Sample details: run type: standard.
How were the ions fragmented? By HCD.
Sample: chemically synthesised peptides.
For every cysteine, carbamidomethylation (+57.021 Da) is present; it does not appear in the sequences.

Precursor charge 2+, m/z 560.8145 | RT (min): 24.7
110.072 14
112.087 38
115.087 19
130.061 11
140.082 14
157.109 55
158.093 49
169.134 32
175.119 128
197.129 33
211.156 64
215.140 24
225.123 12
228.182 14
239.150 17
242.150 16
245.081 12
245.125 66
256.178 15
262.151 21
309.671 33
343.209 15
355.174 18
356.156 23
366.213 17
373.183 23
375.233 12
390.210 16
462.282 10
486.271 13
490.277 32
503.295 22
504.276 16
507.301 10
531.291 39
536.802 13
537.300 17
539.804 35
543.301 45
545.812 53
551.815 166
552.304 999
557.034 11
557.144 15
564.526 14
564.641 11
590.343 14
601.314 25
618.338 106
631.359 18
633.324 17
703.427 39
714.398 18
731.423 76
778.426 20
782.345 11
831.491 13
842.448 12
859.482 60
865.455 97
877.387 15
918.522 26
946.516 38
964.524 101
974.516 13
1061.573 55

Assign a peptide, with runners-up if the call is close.
RVSFQLQSR - 99%

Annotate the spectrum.
R-NH3 immonium 112.09
y1-H2O 157.11
y1-NH3 158.09
y1 175.12
a2 228.18
b2-NH3 239.15
internal QL 242.15
y2-NH3 245.13
b2 256.18
y2 262.15
b5++ 309.67
b3 343.21
b6++ 366.21
y3-NH3 373.18
y3 390.21
a4 462.28
y4-NH3 486.27
b4 490.28
y4 503.30
parent-H2O++ 551.82
parent-NH3++ 552.30
a5 590.34
b5-NH3 601.31
b5 618.34
y5 631.36
a6 703.43
b6-NH3 714.40
b6 731.42
y6 778.43
a7 831.49
b7-NH3 842.45
b7 859.48
y7 865.46
a8 918.52
b8 946.52
y8 964.52

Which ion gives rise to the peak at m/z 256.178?
The ion at m/z 256.178 is b2, corresponding to the first 2 residues (RV), charge 1+.

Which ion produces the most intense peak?
m/z 552.304 is parent-NH3++: the whole peptide after loss of ammonia.